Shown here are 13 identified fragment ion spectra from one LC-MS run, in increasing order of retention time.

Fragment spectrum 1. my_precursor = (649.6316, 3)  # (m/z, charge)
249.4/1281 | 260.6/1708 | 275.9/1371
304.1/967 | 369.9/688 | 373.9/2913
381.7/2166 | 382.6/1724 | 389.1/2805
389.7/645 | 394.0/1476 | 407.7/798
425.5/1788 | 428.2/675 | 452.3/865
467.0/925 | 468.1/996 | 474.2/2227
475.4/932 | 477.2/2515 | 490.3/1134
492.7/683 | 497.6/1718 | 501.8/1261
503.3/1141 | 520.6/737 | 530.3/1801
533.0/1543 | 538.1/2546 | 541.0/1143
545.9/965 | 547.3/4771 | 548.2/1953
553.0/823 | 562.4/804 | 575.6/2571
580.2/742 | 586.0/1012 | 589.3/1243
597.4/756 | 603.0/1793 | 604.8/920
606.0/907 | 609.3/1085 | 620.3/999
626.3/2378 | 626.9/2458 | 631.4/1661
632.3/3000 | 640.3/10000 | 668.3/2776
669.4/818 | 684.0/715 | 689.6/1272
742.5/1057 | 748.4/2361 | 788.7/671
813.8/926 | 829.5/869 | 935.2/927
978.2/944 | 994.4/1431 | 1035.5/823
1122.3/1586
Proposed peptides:
#1 YTRPEM[Oxidation]AEVWSEYNR	high
What each peak is: 452.3 [y(3)]; 477.2 [y(7)++]; 547.3 [b(9)++]; 640.3 [b(10)++]; 668.3 [y(5)]; 669.4 [y(5) 13C]; 684.0 [b(11)++]; 748.4 [b(12)++]; 994.4 [b(8)]

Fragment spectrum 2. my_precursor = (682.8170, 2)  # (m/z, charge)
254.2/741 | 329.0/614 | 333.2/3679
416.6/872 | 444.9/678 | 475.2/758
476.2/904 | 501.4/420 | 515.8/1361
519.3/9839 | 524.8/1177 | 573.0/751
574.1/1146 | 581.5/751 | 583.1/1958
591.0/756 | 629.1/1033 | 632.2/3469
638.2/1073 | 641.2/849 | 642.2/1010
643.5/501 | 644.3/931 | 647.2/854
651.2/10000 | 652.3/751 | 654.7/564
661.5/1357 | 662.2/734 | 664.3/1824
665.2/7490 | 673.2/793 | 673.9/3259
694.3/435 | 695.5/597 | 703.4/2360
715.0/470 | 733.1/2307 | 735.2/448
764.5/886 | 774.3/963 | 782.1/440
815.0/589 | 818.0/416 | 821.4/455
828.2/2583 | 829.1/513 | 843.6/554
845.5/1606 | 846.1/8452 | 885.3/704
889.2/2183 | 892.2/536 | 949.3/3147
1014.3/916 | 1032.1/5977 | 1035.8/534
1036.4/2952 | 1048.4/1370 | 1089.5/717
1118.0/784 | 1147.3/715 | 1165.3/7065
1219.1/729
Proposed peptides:
#1 AQEM[Oxidation]DAAIWGTR	very high
What each peak is: 329.0 [b(3)]; 333.2 [y(3)]; 476.2 [b(4)]; 519.3 [y(4)]; 573.0 [b(5)-H2O]; 574.1 [b(5)-NH3 or y(10)-H2O++]; 583.1 [y(10)++]; 591.0 [b(5)]; 632.2 [y(5)]; 638.2 [y(11)-H2O++]; 647.2 [y(11)++]; 662.2 [b(6)]; 673.9 [prec-H2O++]; 703.4 [y(6)]; 715.0 [b(7)-H2O]; 733.1 [b(7)]; 774.3 [y(7)]; 828.2 [b(8)-H2O]; 846.1 [b(8)]; 889.2 [y(8)]; 1014.3 [b(9)-H2O]; 1032.1 [b(9)]; 1036.4 [y(9)]; 1089.5 [b(10)]; 1147.3 [y(10)-H2O]; 1165.3 [y(10)]

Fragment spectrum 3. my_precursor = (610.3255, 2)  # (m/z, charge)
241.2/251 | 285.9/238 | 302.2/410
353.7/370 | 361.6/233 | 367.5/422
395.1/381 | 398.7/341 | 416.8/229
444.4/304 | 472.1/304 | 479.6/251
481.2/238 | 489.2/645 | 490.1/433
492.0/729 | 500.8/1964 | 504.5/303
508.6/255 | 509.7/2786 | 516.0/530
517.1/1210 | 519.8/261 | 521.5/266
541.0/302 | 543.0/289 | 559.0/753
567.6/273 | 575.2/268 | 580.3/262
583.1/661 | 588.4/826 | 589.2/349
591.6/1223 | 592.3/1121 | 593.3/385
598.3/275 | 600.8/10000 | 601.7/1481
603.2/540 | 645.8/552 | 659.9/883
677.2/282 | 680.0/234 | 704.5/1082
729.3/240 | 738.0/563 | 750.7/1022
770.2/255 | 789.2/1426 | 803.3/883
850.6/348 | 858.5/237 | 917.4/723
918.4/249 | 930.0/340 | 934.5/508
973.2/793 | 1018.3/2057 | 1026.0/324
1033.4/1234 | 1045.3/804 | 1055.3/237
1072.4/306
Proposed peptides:
#1 SVVMVDDSIVR	high
What each peak is: 517.1 [y(9)++]; 704.5 [y(6)]; 803.3 [y(7)]; 1033.4 [y(9)]; 1045.3 [b(10)]

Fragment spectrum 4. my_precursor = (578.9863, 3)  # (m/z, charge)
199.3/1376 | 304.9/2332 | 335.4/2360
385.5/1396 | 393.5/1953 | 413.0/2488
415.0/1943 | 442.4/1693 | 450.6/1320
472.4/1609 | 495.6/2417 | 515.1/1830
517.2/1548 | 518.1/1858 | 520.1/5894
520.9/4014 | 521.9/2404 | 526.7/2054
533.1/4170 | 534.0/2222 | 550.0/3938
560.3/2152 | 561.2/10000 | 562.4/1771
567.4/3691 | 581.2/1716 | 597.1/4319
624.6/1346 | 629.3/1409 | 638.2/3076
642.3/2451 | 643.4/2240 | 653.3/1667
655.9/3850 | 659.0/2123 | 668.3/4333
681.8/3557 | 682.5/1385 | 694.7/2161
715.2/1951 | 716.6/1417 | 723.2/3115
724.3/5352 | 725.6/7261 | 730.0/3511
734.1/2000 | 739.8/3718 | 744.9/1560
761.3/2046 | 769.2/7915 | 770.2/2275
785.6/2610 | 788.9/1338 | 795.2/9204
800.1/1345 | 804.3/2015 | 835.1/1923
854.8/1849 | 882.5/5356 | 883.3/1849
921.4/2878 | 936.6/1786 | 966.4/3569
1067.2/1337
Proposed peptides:
#1 SAEHDISILTAHSIIK	very high
What each peak is: 550.0 [y(15)+++]; 597.1 [y(5)]; 629.3 [b(12)-H2O++]; 638.2 [b(12)++]; 653.3 [b(6)]; 655.9 [y(12)++]; 668.3 [y(6)]; 681.8 [b(13)++]; 724.3 [y(13)++]; 769.2 [y(7)]; 770.2 [y(7) 13C]; 788.9 [y(14)++]; 795.2 [b(15)++]; 882.5 [y(8)]; 883.3 [y(8) 13C]; 966.4 [b(9)]

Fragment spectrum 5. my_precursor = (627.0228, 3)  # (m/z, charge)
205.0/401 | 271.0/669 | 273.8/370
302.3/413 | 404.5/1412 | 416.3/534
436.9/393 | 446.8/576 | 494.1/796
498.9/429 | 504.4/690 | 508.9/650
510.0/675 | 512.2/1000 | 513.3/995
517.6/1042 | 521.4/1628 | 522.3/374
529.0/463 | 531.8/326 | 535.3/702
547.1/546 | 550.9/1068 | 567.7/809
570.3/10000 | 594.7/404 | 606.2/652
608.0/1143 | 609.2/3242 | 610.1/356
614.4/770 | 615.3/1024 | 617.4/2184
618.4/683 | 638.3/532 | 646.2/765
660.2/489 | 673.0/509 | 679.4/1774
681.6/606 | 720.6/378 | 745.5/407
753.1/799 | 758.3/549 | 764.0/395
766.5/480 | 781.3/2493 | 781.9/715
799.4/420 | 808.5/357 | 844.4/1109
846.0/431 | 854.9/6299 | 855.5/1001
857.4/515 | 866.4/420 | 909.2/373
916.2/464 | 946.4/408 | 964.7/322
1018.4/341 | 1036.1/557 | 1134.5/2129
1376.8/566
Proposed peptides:
#1 GIFGFGQKEAVVEITRK	very high
What each peak is: 521.4 [y(14)+++]; 567.7 [b(11)++]; 570.3 [y(15)+++]; 617.4 [b(12)++]; 646.2 [y(5)]; 679.4 [y(12)++]; 745.5 [y(6)]; 753.1 [y(13)++]; 781.3 [y(14)++]; 844.4 [y(7)]; 854.9 [y(15)++]; 946.4 [b(9)-H2O]; 1134.5 [b(11)]

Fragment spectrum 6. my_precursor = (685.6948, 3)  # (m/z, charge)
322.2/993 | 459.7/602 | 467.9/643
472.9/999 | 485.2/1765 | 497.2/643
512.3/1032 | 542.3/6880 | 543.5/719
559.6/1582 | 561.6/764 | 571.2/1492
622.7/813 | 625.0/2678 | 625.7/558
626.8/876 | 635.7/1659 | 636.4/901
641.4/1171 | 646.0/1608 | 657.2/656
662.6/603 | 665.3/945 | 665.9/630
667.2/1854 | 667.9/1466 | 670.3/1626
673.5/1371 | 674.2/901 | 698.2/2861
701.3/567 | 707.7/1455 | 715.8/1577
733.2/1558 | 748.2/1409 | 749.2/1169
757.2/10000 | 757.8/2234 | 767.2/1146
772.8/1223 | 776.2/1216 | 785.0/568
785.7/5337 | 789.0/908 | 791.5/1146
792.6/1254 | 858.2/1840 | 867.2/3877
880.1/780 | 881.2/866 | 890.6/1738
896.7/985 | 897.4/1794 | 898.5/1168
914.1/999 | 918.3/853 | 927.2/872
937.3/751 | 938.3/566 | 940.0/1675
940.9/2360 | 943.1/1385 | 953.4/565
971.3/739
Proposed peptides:
#1 KAGVGVIPGSAFGESGVGYFR	very high
What each peak is: 322.2 [y(2)]; 485.2 [y(3)]; 512.3 [b(6)]; 542.3 [y(4)]; 543.5 [y(4) 13C]; 571.2 [b(13)++]; 641.4 [y(5)]; 698.2 [y(6)]; 715.8 [y(14)++]; 757.2 [b(17)++]; 772.8 [y(15)++]; 785.7 [y(7) or b(18)++]; 867.2 [b(19)++]; 897.4 [y(8)-NH3]; 898.5 [y(8)-NH3 13C]; 940.9 [b(20)++]; 953.4 [y(9)-H2O]; 971.3 [y(9)]

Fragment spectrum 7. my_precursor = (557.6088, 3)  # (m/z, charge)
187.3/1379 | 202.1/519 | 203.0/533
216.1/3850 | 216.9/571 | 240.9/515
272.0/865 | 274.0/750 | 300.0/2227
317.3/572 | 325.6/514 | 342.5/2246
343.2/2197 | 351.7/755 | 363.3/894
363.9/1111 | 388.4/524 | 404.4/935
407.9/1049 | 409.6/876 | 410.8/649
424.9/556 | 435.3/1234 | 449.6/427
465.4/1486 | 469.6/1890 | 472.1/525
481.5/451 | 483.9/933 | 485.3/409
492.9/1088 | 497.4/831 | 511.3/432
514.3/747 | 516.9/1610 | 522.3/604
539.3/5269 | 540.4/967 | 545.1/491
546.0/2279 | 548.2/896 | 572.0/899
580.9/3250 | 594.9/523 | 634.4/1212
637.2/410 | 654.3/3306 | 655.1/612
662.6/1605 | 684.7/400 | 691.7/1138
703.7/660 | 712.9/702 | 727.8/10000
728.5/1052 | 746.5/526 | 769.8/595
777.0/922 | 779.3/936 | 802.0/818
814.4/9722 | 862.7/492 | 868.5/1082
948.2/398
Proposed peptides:
#1 TDFFQYWGTRPPR	very high
What each peak is: 272.0 [y(2)]; 342.5 [y(6)++]; 435.3 [y(7)++]; 511.3 [b(4)]; 514.3 [b(8)-H2O++]; 516.9 [y(8)++]; 572.0 [y(9)-H2O++]; 580.9 [y(9)++]; 654.3 [y(10)++]; 727.8 [y(11)++]

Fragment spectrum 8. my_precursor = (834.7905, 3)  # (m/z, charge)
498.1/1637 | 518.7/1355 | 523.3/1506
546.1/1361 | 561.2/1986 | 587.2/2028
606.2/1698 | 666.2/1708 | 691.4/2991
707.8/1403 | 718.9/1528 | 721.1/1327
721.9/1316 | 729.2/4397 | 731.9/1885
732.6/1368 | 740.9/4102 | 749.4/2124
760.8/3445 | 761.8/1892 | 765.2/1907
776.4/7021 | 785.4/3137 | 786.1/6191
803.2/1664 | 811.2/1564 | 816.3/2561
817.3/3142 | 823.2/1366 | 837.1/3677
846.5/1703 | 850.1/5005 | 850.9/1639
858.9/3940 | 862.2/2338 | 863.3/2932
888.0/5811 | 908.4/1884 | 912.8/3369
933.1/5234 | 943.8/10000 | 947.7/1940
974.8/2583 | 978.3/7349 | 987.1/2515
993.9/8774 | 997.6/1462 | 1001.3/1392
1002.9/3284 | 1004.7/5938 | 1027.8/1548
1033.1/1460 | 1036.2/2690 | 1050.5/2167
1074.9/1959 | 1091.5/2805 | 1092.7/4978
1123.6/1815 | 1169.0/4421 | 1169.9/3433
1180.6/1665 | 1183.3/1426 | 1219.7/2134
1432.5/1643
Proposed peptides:
#1 GLDVIGQAQTGTGKTAAFGLPMLQK	high
What each peak is: 498.1 [b(5)]; 729.2 [y(6)]; 731.9 [y(14)++]; 740.9 [b(16)-H2O++]; 760.8 [y(15)++]; 776.4 [b(17)-H2O++]; 785.4 [b(17)++]; 786.1 [y(7)]; 811.2 [y(16)++]; 858.9 [b(18)++]; 933.1 [y(8)]; 943.8 [b(20)++]; 974.8 [y(19)++]; 1002.9 [y(20)++]; 1050.5 [y(21)-H2O++]

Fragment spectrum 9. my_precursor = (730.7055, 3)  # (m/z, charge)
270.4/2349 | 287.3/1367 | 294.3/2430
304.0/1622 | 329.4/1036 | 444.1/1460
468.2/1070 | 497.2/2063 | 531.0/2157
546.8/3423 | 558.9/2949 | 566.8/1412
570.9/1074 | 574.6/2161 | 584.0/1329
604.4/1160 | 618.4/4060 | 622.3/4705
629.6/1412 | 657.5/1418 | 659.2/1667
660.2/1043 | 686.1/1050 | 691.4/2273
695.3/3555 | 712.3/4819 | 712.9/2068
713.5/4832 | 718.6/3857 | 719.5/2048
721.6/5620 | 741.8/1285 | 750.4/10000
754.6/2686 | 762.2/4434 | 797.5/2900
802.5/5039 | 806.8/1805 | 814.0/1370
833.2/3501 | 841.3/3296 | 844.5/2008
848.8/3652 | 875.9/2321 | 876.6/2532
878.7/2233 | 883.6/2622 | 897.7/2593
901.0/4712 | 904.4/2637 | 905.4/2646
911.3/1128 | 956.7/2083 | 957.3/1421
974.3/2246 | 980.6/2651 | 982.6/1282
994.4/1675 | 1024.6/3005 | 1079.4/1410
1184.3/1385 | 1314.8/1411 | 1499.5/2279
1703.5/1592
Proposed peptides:
#1 VLQSMDQVVENANALTAQMK	high
What each peak is: 622.3 [b(11)++]; 657.5 [b(12)++]; 691.4 [y(6)]; 695.3 [y(13)++]; 750.4 [b(14)++]; 762.2 [y(7)]; 802.5 [b(7)]; 806.8 [b(15)++]; 956.7 [b(18)++]; 1499.5 [b(14)]

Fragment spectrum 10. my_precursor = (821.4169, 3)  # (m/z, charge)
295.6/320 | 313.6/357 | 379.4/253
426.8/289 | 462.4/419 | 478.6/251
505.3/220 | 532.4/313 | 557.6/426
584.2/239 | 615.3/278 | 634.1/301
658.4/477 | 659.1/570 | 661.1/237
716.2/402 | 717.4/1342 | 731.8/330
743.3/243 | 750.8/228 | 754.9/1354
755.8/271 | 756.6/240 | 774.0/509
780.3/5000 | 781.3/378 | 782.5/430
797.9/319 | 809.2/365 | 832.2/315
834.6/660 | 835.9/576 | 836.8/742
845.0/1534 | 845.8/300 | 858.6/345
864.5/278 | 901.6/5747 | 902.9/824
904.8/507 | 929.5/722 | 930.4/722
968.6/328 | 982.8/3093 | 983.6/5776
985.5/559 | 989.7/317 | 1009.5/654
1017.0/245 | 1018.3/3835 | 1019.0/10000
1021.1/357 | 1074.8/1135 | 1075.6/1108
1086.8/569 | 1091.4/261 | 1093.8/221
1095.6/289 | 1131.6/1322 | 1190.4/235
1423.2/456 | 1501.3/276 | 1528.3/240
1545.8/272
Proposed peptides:
#1 EALIAYLEPFHDELSKDSQTR	very high
What each peak is: 532.4 [y(9)++]; 658.4 [y(11)++]; 717.4 [y(6)-NH3 or y(18)+++]; 731.8 [y(12)++]; 754.9 [y(19)+++]; 780.3 [y(13)++]; 845.0 [y(14)++]; 901.6 [y(15)++]; 982.8 [y(16)++]; 1018.3 [y(17)++]; 1074.8 [y(18)++]; 1131.6 [y(19)++]

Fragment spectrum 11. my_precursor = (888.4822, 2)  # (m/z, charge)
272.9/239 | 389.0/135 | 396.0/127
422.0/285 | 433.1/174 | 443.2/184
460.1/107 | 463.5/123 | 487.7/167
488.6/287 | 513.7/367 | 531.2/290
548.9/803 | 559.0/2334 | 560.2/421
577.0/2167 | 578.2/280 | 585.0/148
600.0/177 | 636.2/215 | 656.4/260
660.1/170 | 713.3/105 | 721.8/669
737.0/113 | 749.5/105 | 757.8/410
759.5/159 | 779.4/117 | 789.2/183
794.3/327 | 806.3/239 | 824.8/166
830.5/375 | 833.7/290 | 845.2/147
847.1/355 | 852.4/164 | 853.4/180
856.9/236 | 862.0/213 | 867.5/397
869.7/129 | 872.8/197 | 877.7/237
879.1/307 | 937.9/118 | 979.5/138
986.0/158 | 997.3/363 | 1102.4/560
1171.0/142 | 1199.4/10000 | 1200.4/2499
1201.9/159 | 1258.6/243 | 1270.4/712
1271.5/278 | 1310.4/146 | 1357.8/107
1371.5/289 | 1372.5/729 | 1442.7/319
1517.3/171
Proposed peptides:
#1 LGYATAPPIIMEQMIK	high
What each peak is: 559.0 [b(6)-H2O]; 577.0 [b(6)]; 578.2 [b(6) 13C]; 636.2 [y(11)++]; 721.8 [y(13)++]; 794.3 [y(14)-H2O++]; 997.3 [b(10)]; 1102.4 [y(9)]; 1199.4 [y(10)]; 1200.4 [y(10) 13C]; 1270.4 [y(11)]; 1271.5 [y(11) 13C]; 1371.5 [y(12)]

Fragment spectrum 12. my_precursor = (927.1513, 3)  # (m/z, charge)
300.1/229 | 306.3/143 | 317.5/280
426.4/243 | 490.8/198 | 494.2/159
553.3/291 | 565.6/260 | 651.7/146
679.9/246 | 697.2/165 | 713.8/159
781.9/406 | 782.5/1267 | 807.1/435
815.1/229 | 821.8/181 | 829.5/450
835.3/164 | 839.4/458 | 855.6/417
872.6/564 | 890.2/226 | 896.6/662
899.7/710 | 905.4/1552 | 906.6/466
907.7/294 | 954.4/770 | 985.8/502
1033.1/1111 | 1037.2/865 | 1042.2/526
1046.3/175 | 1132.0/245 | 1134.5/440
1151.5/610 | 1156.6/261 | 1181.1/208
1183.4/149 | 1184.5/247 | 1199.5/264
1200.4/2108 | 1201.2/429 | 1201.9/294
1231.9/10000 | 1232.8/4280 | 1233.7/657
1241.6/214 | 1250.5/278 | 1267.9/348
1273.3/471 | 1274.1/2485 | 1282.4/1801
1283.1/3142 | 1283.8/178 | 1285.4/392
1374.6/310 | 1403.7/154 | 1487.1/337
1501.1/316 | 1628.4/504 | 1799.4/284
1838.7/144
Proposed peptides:
#1 SKTPVAIIILDGFGWRNEM[Oxidation]M[Oxidation]GNAVK	very high
What each peak is: 697.2 [b(7)]; 782.5 [y(7) or a(8)]; 855.6 [y(23)+++]; 905.4 [b(9)-H2O]; 906.6 [b(9)-H2O 13C]; 1033.1 [y(18)-H2O++]; 1042.2 [y(18)++]; 1151.5 [b(11)]; 1231.9 [b(22)++ or y(22)++]; 1274.1 [y(23)-NH3++ or y(23)-H2O++]; 1283.1 [y(23)++]

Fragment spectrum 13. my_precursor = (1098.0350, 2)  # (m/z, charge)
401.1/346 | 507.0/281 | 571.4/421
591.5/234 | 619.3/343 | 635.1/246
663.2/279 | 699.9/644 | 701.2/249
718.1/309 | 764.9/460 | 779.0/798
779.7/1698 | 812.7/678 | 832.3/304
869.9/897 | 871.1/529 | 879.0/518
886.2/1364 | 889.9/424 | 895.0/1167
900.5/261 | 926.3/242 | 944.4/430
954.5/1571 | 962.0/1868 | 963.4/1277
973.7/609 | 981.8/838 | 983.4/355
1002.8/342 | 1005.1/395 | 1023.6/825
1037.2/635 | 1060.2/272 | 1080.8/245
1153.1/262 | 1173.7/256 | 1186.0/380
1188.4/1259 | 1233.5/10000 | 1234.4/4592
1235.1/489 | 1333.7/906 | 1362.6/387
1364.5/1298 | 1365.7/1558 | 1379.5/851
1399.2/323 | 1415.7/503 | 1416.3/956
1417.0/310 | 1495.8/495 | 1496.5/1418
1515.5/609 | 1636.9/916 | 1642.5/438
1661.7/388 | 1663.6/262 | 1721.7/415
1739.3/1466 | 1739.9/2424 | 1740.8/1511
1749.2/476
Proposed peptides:
#1 [Gln->pyro-Glu]-QTDKPFMMPIEDVFSITGR	very high
What each peak is: 663.2 [y(6)-NH3]; 962.0 [b(8)]; 1023.6 [y(9)]; 1233.5 [y(11)]; 1234.4 [y(11) 13C]; 1364.5 [y(12)]; 1416.3 [b(12)]; 1515.5 [b(13)]; 1642.5 [y(14)]; 1739.9 [y(15)]; 1740.8 [y(15) 13C]

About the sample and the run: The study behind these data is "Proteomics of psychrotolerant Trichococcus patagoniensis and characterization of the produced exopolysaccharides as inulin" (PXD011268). Sample source (organism): Trichococcus patagoniensis. Sample conditions: strain: DSM 18806T; material: cells; treatment: growth at 30 °C; extract: French press lysate, in-gel tryptic digest; fraction: gel slice b. enzyme=trypsin. Setup: LTQ Orbitrap, CID. MS2 resolution: low (0.5 m/z tolerance).